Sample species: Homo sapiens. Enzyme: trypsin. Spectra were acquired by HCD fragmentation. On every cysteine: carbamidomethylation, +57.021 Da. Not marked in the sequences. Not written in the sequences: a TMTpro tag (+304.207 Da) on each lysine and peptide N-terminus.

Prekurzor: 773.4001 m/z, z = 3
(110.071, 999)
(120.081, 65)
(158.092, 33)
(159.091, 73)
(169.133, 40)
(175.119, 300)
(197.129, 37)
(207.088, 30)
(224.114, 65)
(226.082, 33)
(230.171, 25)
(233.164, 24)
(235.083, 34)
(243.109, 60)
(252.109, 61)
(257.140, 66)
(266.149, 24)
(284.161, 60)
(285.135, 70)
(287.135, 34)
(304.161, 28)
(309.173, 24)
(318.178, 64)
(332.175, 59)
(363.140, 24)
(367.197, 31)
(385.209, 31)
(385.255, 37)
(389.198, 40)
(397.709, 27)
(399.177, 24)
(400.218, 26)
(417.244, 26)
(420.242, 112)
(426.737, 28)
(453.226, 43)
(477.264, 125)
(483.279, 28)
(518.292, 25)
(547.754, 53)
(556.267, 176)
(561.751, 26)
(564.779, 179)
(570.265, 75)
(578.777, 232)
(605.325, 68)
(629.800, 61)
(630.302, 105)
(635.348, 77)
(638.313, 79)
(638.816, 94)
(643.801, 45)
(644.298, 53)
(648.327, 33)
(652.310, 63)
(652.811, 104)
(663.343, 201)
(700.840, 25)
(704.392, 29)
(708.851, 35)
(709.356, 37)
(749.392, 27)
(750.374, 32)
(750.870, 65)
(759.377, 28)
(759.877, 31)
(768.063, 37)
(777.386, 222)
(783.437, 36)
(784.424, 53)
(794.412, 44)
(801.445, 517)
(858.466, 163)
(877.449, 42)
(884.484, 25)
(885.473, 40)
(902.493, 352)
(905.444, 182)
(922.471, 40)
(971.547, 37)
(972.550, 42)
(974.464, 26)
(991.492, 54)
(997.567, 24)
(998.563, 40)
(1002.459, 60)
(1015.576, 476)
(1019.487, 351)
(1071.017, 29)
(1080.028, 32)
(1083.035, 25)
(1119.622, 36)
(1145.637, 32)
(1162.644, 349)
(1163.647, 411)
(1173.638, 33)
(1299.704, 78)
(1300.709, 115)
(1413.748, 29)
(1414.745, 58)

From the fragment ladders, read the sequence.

With m/z 773.4001 and charge 3+, the precursor has a neutral mass of 2317.178 Da.

Take water plus a proton (19.018) as the start and read the y series from the C-terminus:
y1 175.119: +156.101 = R
y2 304.161: +129.042 = E
y3 417.244: +113.083 = L/I
y4 518.292: +101.048 = T
y5 605.325: +87.033 = S
y6 704.392: +99.067 = V
y7 801.445: +97.053 = P
y8 902.493: +101.048 = T
y9 1015.576: +113.083 = L/I
y10 1162.644: +147.068 = F
y11 1299.704: +137.060 = H
y12 1413.748: +114.044 = N
The gap from the last y ion to the whole peptide (MH+) is 904.44, which corresponds to an unresolved gap

b ions: N-terminus first, starting mass one proton (1.007):
b1 420.242: +419.235 = D with the terminal +304.21
b2 477.264: +57.022 = G
b3 663.343: +186.079 = W
b4 777.386: +114.043 = N
b5 905.444: +128.058 = Q
b6 1019.487: +114.043 = N

Calculated mass 2317.178 Da; matched peptide DGWNQNHFITPVSTLER. Note that the steps do not separate L from I.

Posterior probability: 0.99
Peak assignments: y1 at 175.119; y2 at 304.161; y3 at 417.244; y4 at 518.292; y5 at 605.325; y6 at 704.392; y7 at 801.445; y8 at 902.493; y9 at 1015.576; y10 at 1162.644; y11 at 1299.704; y12 at 1413.748; b1 at 420.242; b2 at 477.264; b3 at 663.343; b4 at 777.386; b5 at 905.444; b6 at 1019.487; b7^2 at 578.777; b8^2 at 652.310; b9^2 at 708.851; b10^2 at 759.377; y1-NH3 at 158.092; y2-NH3 at 287.135; y3-NH3 at 400.218; y7-H2O at 783.437; y7-NH3 at 784.424; y8-H2O at 884.484; y8-NH3 at 885.473; y9-H2O at 997.567; b6-NH3 at 1002.459; b7-NH3^2 at 570.265; b8-NH3^2 at 643.801; b10-H2O^2 at 750.374; a3 at 635.348; a4 at 749.392; a5 at 877.449; a6 at 991.492; internal-PV-CO at 169.133; internal-PV at 197.129; internal-NH-CO at 224.114; internal-NQ at 243.109; internal-NH at 252.109; internal-HF-CO at 257.140; internal-PVS-H2O at 266.149; internal-PVS at 284.161; internal-HF at 285.135; internal-TPVS at 385.209; internal-NHF at 399.177; immonium H at 110.071; immonium F at 120.081; immonium W at 159.091; b8-NH3^2+i at 644.298; b9^2+i at 709.356; b10^2+i at 759.877; y10+i at 1163.647; y11+i at 1300.709